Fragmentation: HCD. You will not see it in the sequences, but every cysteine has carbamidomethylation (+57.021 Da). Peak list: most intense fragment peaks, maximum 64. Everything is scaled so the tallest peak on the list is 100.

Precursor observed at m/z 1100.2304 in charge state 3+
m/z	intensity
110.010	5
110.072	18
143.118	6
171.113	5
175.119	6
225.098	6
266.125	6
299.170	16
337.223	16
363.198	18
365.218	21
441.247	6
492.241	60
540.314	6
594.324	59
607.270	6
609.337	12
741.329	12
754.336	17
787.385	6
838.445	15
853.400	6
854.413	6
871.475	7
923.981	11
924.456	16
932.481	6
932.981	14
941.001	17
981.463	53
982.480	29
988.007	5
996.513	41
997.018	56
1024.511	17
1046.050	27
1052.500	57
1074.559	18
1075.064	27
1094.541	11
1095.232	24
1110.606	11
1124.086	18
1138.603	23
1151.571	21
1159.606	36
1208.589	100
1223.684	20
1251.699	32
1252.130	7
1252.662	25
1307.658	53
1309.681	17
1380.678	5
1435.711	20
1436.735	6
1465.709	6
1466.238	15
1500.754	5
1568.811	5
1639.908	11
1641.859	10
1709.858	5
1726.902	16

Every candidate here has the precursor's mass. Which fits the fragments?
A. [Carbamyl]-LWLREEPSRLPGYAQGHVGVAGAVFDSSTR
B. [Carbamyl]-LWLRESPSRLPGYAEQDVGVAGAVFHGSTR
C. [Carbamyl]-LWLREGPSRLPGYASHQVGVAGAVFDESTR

Answer: C

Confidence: 99%
Annotation: immonium H (110.072) | VA-CO internal (143.118) | VA internal (171.113) | y1 (175.119) | SH internal (225.098) | HQ internal (266.125) | VAGA internal (299.170) | y3 (363.198) | y4 (492.241) | y5 (607.270) | y6 (754.336) | y7 (853.400) | b16-NH3++ (923.981) | y8 (924.456) | b16++ (932.481) | y9 (981.463) | b17-NH3++ (988.007) | b17++ (996.513) | b17++ isotope (997.018) | y20++ (1024.511) | b18++ (1046.050) | y10 (1052.500) | b19++ (1074.559) | b19++ isotope (1075.064) | parent-NH3+++ (1094.541) | b20++ (1124.086) | b9 (1138.603) | y11 (1151.571) | b21++ (1159.606) | y12 (1208.589) | b10 (1251.699) | y13 (1307.658) | y14 (1435.711) | b13 (1568.811) | b15-NH3 (1709.858) | b15 (1726.902)